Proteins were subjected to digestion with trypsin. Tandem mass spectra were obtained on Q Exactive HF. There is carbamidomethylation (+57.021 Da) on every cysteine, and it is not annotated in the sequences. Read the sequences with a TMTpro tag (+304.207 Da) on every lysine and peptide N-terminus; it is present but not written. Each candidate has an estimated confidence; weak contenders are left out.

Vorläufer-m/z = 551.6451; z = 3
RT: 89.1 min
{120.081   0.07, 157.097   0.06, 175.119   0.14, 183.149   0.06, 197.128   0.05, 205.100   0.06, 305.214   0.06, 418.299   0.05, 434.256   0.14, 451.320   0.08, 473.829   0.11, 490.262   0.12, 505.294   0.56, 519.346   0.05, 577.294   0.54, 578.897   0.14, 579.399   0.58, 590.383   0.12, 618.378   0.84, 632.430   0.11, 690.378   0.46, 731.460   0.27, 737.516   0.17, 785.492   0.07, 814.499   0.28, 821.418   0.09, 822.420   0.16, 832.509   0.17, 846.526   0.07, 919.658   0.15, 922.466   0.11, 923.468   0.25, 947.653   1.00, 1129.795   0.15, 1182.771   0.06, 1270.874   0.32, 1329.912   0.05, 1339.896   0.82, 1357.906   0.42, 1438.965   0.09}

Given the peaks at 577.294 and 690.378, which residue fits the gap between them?
Subtraction gives 113.084, which matches the residue mass of leucine or isoleucine (L/I) (113.084).

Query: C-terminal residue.
It is arginine (R).

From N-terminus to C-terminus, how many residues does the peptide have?
12 amino acid residues.

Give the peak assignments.
y1 +R (175.119); y4 +SVE (490.262); y5 +S (577.294); y6 +I (690.378); y7 +M (821.418); y8 +T (922.466); b1 +E (434.256); b2 +A (505.294); b3 +I (618.378); b4 +I (731.460); b5 +T (832.509); b5-H2O (814.499); a3 (590.383); cleaved tag (305.214)

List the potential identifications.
{"EAIITMISSVER": "99%"}

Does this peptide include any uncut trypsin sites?
No missed sites.

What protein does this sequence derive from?
Pleckstrin homology domain-containing family G member 5 (Plekhg5, Q6RFZ7), residues 545 to 556.

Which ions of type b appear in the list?
b1, b2, b3, b4 and b5.

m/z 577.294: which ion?
For m/z 577.294, the assignment is y5: the last 5 residues (SSVER), charge 1+.